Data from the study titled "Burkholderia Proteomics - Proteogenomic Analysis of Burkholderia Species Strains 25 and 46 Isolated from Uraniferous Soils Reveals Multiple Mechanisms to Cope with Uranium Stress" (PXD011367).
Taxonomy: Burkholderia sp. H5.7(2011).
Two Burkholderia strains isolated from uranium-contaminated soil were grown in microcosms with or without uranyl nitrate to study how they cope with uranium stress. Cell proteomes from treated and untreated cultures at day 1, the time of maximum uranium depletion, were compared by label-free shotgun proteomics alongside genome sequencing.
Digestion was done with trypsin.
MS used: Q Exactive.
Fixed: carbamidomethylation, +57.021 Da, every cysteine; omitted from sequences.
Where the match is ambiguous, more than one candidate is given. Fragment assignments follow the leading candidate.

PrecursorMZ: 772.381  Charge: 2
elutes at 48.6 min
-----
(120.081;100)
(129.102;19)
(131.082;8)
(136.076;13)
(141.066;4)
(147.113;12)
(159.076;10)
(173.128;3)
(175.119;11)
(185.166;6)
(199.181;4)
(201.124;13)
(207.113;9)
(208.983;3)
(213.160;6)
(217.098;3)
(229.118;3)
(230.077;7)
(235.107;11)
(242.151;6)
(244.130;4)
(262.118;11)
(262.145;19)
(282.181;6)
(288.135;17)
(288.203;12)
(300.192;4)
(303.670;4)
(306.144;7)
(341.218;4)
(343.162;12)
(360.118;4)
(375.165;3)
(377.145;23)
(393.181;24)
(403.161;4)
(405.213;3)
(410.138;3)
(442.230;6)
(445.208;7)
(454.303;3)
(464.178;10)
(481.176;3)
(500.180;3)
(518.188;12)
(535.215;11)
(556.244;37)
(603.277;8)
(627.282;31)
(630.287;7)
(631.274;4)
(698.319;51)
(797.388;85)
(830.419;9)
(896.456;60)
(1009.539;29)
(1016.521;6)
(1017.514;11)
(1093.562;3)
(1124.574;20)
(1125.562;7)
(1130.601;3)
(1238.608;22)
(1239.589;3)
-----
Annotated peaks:
147.113 → y1 +K
393.181 → y3 +MD
556.244 → y4 +Y
627.282 → y5 +A
698.319 → y6 +A
797.388 → y7 +V
896.456 → y8 +V
1009.539 → y9 +L
1124.574 → y10 +D
1238.608 → y11 +N
159.076 → b2 +AS
306.144 → b3 +F
535.215 → b5 +ND
129.102 → y1-H2O
244.130 → y2-H2O
141.066 → b2-H2O
288.135 → b3-H2O
403.161 → b4-NH3
518.188 → b5-NH3
630.287 → b6-H2O
631.274 → b6-NH3
131.082 → a2
185.166 → internal-LV-CO
201.124 → internal-DL-CO
207.113 → internal-SF-CO
213.160 → internal-LV
217.098 → internal-SF-H2O
229.118 → internal-DL
230.077 → internal-ND
235.107 → internal-SF
242.151 → internal-VAA
262.118 → internal-FN
341.218 → internal-VVAA
343.162 → internal-NDL
377.145 → internal-FND
405.213 → internal-VAAY
410.138 → internal-YMD
442.230 → internal-NDLV
464.178 → internal-SFND
481.176 → internal-AYMD
120.081 → F immonium
136.076 → Y immonium
Ranked matches:
* ASFNDLVVAAYMDK [confident, 99%]
Elemental formula: C69H106N16O22S
Monoisotopic mass: 1542.7388 Da
Explained intensity: 84%
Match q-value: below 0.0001
Neutral mass: 1542.747 Da
Residues whose order the peaks leave open: A1-S2, M12-D13